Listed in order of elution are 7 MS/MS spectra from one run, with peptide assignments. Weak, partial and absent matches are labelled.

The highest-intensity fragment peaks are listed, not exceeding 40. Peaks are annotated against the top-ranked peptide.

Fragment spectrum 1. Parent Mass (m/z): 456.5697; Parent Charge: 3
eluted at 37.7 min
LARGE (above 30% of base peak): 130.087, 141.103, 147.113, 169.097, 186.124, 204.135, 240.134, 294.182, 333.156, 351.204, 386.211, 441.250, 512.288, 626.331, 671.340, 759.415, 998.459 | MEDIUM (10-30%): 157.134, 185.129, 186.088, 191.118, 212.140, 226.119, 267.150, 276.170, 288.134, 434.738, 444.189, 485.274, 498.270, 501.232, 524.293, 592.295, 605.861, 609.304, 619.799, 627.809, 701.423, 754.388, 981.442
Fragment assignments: 147.113 -> y_1+; 294.182 -> y_2+; 441.250 -> y_3+; 512.288 -> y_4+; 626.331 -> y_5+; 754.388 -> y_7+; 998.459 -> y_9+; 592.295 -> y_10++; 627.809 -> y_11++; 185.129 -> b_2+; 485.274 -> b_4+; 671.340 -> b_6+; 130.087 -> y_1-NH3+; 276.170 -> y_2-H2O+; 609.304 -> y_5-NH3+; 981.442 -> y_9-NH3+; 157.134 -> a_2+; 186.088 -> int(AN); 333.156 -> int(NAF); 501.232 -> int(AK(+57.02)DE)
Candidate peptides:
- IAK(+57.02)DEGANAFFK, probability 0.60
- (+57.02)-IAKDEGANAFFK, probability 0.05
- anything else, probability 0.35
Same sequence; the site is what is uncertain.

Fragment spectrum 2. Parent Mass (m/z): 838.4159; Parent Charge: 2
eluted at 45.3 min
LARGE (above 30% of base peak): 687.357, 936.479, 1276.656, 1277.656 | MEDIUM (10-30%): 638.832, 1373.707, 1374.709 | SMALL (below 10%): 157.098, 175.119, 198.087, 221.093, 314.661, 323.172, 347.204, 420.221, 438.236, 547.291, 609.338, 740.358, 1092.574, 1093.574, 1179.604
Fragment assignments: 175.119 -> y_1+; 347.204 -> y_3+; 609.338 -> y_5+; 936.479 -> y_8+; 1092.574 -> y_9+; 1179.604 -> y_10+; 1276.656 -> y_11+; 638.832 -> y_11++; 1373.707 -> y_12+; 687.357 -> y_12++; 740.358 -> b_8+; 198.087 -> b_3-H2O+; 438.236 -> int(PPSK(+27.99)); 1093.574 -> y_9+ iso1; 1277.656 -> y_11+ iso1; 1374.709 -> y_12+ iso1
Candidate peptides:
- AGSSPPSK(+27.99)PTEYVTAR, probability 0.90
Elemental formula: C72H114N20O26
Calculated mass: 1674.8213 Da
Error: -2.4 ppm
Bonds covered: 8 of 15
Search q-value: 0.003

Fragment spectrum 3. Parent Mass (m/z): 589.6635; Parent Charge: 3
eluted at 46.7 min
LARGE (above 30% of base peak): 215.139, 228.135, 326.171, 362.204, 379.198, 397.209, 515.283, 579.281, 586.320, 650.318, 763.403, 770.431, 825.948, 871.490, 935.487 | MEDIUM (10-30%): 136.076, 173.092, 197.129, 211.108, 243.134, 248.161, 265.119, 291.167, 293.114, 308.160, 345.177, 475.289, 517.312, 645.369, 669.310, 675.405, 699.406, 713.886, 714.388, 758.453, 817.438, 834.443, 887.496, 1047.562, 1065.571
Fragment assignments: 248.161 -> y_2+; 362.204 -> y_3+; 475.289 -> y_4+; 675.405 -> y_6+; 713.886 -> y_12++; 770.431 -> y_13++; 228.135 -> b_2+; 345.177 -> y_3-NH3+; 173.092 -> y_3-NH3++; 825.948 -> y_14-NH3++; 211.108 -> b_2-NH3+; 714.388 -> y_12++ iso1
Candidate peptides:
- VQLLH(+57.02)TQNTSLINTK, probability 0.65
- anything else, probability 0.35

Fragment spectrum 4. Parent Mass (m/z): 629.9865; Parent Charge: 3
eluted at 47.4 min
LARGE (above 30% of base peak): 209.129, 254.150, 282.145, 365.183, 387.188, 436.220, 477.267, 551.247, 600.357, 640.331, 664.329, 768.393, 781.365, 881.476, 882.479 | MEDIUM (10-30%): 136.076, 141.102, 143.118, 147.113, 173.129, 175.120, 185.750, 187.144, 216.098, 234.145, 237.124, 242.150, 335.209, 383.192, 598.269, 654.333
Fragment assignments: 147.113 -> y_1+; 234.145 -> y_2+; 477.267 -> y_5+; 640.331 -> y_6+; 768.393 -> y_7+; 881.476 -> y_8+; 436.220 -> b_3+; 551.247 -> b_4+; 664.329 -> b_5+; 136.076 -> imm. Y
Candidate peptides:
- (+57.02)-KSYDLQSQLQYTAASK, probability 0.70
- anything else, probability 0.30

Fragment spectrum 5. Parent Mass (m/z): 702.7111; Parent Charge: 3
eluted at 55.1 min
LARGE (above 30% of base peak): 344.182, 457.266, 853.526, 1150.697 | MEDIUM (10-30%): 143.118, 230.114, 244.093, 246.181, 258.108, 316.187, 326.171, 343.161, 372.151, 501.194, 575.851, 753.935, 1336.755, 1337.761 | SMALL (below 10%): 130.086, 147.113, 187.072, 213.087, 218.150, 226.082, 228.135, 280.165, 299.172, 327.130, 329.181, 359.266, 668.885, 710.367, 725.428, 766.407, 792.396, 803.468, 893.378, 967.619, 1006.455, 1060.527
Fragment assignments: 147.113 -> y_1+; 218.150 -> y_2+; 853.526 -> y_8+; 1150.697 -> y_11+; 575.851 -> y_11++; 1336.755 -> y_13+; 668.885 -> y_13++; 725.428 -> y_14++; 753.935 -> y_15++; 803.468 -> y_16++; 258.108 -> b_2+; 372.151 -> b_3+; 501.194 -> b_4+; 130.086 -> y_1-NH3+; 230.114 -> a_2+; 187.072 -> int(GE); 226.082 -> int(EN-H2O); 228.135 -> int(GIG); 244.093 -> int(EN); 343.161 -> int(NEV); 1337.761 -> y_13+ iso1
Candidate peptides:
- (+57.02)-AENEVGIGEPSLPSRPVVAK, probability 0.60
- AE(+57.02)NEVGIGEPSLPSRPVVAK, probability 0.10
- anything else, probability 0.30
Same sequence; the site is what is uncertain.

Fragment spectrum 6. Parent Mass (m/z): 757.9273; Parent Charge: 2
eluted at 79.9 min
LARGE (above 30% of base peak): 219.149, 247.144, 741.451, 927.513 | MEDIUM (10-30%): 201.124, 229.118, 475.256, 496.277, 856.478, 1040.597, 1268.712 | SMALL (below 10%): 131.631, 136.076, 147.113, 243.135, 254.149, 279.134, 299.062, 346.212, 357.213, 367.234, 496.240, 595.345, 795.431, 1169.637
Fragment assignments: 147.113 -> y_1+; 741.451 -> y_6+; 856.478 -> y_7+; 927.513 -> y_8+; 1040.597 -> y_9+; 1169.637 -> y_10+; 1268.712 -> y_11+; 247.144 -> b_2+; 346.212 -> b_3+; 475.256 -> b_4+; 357.213 -> y_3-H2O+; 219.149 -> a_2+; 201.124 -> int(VE-CO); 229.118 -> int(VE); 243.135 -> int(EL); 254.149 -> int(PK(+27.99)); 367.234 -> int(PK(+27.99)L); 496.277 -> int(PK(+27.99)LE); 595.345 -> int(PK(+27.99)LEV)
Candidate peptides:
- FVVELADPK(+27.99)LEVK, probability 0.90
Elemental formula: C71H115N15O21
Calculated mass: 1513.8392 Da
Error: +0.6 ppm
Bonds covered: 7 of 12
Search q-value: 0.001

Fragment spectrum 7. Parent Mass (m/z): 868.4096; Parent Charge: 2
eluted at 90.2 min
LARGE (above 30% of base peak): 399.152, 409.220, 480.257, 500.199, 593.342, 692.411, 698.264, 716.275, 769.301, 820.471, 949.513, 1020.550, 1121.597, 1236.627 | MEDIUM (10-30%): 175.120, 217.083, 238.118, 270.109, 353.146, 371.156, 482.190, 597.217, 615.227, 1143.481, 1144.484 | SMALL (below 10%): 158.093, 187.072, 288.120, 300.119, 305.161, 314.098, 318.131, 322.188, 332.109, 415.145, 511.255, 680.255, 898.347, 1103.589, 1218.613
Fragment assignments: 175.120 -> y_1+; 322.188 -> y_2+; 409.220 -> y_3+; 480.257 -> y_4+; 593.342 -> y_5+; 692.411 -> y_6+; 820.471 -> y_7+; 949.513 -> y_8+; 1020.550 -> y_9+; 1121.597 -> y_10+; 1236.627 -> y_11+; 399.152 -> b_4+; 500.199 -> b_5+; 615.227 -> b_6+; 716.275 -> b_7+; 1143.481 -> b_11+; 158.093 -> y_1-NH3+; 305.161 -> y_2-NH3+; 1103.589 -> y_10-H2O+; 1218.613 -> y_11-H2O+; 482.190 -> b_5-H2O+; 597.217 -> b_6-H2O+; 698.264 -> b_7-H2O+; 769.301 -> b_8-H2O+; 898.347 -> b_9-H2O+; 371.156 -> a_4+; 217.083 -> int(TD); 270.109 -> int(TAD(-18.01)); 288.120 -> int(DTA); 300.119 -> int(TDT-H2O); 314.098 -> int(D(-18.01)TD); 318.131 -> int(TDT); 415.145 -> int(D(-18.01)TDT); 1144.484 -> b_11+ iso1
Candidate peptides:
- ETAD(-18.01)TDTAEQVIASFR, probability 0.30
- ETADT(-18.01)DTAEQVIASFR, probability 0.25
- ET(-18.01)ADTDTAEQVIASFR, probability 0.20
- E(-18.01)TADTDTAEQVIASFR, probability 0.15
Same sequence; the site is what is uncertain.

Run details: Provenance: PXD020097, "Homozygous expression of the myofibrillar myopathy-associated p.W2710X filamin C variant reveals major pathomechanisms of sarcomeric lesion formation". Sample: Mus musculus. Conditions of this sample: material: soleus muscle fiber sarcoplasm, laser-microdissected; extract: tryptic digest. Protein digestion was performed with trypsin. These spectra were measured on Q Exactive.